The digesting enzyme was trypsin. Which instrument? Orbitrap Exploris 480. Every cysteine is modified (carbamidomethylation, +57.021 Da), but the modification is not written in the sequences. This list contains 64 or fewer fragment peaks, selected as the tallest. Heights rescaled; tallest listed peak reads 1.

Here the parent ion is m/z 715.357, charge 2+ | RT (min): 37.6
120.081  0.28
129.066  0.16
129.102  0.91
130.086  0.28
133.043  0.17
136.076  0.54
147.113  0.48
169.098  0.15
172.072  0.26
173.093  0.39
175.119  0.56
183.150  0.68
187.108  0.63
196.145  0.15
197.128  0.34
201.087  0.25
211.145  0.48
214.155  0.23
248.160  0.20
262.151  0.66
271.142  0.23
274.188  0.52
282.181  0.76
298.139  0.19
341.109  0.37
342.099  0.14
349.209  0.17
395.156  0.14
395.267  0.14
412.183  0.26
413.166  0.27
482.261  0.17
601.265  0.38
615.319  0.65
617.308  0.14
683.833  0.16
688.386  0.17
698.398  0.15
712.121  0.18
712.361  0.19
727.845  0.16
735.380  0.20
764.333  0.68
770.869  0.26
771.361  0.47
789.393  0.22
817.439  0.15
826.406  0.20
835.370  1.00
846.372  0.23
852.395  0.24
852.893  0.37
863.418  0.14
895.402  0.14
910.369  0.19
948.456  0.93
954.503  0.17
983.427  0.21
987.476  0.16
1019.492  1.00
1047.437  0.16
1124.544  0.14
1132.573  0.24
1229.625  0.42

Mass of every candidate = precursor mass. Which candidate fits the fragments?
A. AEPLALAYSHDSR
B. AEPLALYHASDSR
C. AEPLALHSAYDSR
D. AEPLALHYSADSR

Select A (AEPLALAYSHDSR).

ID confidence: 99%
Ions assigned: {"136.08": "Imm-Y", "173.09": "a_2", "175.12": "y_1", "201.09": "b_2", "262.15": "y_2", "282.18": "int PLA", "298.14": "b_3", "395.27": "int PLAL", "482.26": "b_5", "601.27": "y_5", "615.32": "y_11^2", "764.33": "y_6", "835.37": "y_7", "948.46": "y_8", "1019.49": "y_9", "1132.57": "y_10", "1229.63": "y_11"}